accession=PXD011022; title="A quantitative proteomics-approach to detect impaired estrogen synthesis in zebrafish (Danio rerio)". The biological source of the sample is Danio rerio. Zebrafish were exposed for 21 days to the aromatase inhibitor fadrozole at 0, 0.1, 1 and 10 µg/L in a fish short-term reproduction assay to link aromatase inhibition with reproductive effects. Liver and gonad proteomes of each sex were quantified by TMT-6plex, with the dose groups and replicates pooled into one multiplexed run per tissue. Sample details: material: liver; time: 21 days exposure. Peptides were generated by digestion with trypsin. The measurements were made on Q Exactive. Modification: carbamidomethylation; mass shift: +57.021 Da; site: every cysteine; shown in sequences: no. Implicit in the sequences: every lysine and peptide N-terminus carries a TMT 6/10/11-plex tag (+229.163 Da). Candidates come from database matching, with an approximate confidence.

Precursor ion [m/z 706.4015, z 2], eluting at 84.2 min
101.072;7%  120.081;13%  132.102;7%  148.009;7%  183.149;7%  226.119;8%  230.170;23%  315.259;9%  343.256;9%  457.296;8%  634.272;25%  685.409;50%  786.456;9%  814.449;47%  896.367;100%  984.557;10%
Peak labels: [(685.409, "b4"), (814.449, "b5"), (230.170, "tag ion"), (984.557, "b7"), (786.456, "a5"), (343.256, "b1"), (315.259, "a1"), (457.296, "b2"), (226.119, "int(PQ)"), (132.102, "y1"), (101.072, "Imm-Q")]
Peptide candidates:
#1 LNIDEIGPQAL, high
Mods: only the fixed ones; Formula: C60[13C]4H107N14[15N]O20; Error: -2.6 ppm; Intensity explained: 55%; Backbone bonds with an ion: 6 of 10; Precursor neutral mass: 1410.788 Da; Termini: one end was not made by the enzyme